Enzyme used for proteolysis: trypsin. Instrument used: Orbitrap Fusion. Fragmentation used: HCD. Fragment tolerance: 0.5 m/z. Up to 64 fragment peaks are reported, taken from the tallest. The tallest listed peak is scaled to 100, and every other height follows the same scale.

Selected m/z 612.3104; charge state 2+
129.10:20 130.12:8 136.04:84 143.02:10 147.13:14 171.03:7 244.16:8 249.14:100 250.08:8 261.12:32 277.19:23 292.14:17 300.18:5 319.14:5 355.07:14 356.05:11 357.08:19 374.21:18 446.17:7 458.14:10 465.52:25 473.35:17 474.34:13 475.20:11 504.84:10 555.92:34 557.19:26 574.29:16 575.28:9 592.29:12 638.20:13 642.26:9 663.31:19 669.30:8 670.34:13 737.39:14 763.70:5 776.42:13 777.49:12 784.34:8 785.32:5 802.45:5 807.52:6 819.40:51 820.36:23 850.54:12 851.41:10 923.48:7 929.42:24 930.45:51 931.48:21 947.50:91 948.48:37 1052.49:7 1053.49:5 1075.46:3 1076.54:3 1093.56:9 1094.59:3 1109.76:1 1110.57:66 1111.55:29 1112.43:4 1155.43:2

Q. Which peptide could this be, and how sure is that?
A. M(ox)EPVSKNKM(ox)K
How sure: 99%
Next best: none close

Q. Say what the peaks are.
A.
* 147.13 = y1
* 850.54 = y7
* 947.50 = y8
* 277.19 = b2
* 374.21 = b3
* 473.35 = b4
* 802.45 = b7
* 930.45 = b8
* 129.10 = y1-18
* 670.34 = b6-18
* 784.34 = b7-18
* 249.14 = a2
* 931.48 = b8 isotope
* 948.48 = y8 isotope